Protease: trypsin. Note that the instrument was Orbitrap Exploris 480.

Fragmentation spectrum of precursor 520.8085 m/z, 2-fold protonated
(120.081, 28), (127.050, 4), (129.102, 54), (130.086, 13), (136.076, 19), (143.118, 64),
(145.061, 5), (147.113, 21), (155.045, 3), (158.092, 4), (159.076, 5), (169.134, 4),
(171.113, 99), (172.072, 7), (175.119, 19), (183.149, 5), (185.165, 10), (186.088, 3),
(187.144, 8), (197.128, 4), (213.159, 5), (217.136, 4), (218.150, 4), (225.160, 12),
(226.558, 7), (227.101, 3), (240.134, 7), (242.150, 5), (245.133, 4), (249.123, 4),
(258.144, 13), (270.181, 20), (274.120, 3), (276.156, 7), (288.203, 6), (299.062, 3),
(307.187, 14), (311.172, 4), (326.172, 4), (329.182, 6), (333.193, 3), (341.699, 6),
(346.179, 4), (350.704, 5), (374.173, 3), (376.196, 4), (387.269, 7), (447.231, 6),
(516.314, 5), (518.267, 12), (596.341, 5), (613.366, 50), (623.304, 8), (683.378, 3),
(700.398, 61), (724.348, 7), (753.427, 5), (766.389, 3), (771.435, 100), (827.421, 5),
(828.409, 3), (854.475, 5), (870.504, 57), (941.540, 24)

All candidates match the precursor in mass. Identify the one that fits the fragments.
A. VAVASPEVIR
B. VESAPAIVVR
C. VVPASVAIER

Candidate A. b and y ion matches: 13 for A, 2 for B and 2 for C.

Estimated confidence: high, 99%
What each peak is:
143.118,a_2
158.092,y_1-NH3
159.076,internal-AS
171.113,b_2
175.119,y_1
185.165,internal-VI-CO
213.159,internal-VI
227.101,internal-PE
240.134,internal-VAS-H2O
242.150,internal-AVA
258.144,internal-VAS
270.181,b_3
288.203,y_2
307.187,y_5++
326.172,internal-PEV
329.182,internal-AVAS
341.699,y_6-H2O++
350.704,y_6++
387.269,y_3
516.314,y_4
596.341,y_5-NH3
613.366,y_5
683.378,y_6-NH3
700.398,y_6
771.435,y_7
870.504,y_8
941.540,y_9